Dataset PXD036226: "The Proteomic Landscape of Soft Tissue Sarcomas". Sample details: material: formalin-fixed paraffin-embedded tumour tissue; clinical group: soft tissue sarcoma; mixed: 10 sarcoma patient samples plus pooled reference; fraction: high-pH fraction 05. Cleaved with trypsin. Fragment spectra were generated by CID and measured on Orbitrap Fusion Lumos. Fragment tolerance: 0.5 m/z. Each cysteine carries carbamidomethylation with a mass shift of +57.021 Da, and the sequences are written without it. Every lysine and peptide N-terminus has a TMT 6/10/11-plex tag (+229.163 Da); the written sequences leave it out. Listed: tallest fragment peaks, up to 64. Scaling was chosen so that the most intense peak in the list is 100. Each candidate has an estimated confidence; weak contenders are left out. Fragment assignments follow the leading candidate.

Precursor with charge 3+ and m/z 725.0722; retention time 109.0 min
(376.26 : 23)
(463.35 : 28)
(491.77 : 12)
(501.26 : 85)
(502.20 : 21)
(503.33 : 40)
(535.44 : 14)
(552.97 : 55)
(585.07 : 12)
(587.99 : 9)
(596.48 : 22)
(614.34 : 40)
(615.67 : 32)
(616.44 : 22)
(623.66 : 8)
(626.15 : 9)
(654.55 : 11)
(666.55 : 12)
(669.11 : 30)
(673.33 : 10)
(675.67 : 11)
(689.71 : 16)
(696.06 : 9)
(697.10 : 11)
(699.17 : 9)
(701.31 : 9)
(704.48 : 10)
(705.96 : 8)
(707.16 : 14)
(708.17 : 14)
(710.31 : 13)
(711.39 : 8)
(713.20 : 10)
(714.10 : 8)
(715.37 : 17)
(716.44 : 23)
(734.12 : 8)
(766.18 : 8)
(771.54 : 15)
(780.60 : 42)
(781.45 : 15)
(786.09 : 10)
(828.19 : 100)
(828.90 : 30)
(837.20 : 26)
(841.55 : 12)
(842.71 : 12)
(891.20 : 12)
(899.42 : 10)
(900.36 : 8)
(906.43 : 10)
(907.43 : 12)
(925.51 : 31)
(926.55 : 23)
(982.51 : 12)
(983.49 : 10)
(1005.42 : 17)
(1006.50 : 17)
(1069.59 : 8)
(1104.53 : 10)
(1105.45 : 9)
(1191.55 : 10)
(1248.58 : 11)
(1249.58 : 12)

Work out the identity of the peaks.
mz,ion
501.26,y4+
614.34,y5+
715.37,y6+
925.51,y8+
463.35,y8++
982.51,y9+
491.77,y9++
1069.59,y10+
535.44,y10++
585.07,y11++
899.42,y16++
906.43,b5+
1005.42,b6+
503.33,b6++
1104.53,b7+
552.97,b7++
1191.55,b8+
596.48,b8++
1248.58,b9+
673.33,b10++
780.60,b12++
837.20,b13++
615.67,b9-H2O++
771.54,b12-H2O++
828.19,b13-H2O++
502.20,y4+ 13C
926.55,y8+ 13C

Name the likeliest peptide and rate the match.
FEDVWVVSGPLTLPQTR
Est. probability: 99%
Runners-up: none

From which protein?
Nuclease EXOG, mitochondrial (EXOG, Q9Y2C4), residues 189 to 205.

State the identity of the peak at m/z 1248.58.
Identity of m/z 1248.58: b9+ - the first 9 residues (FEDVWVVSG), charge 1+.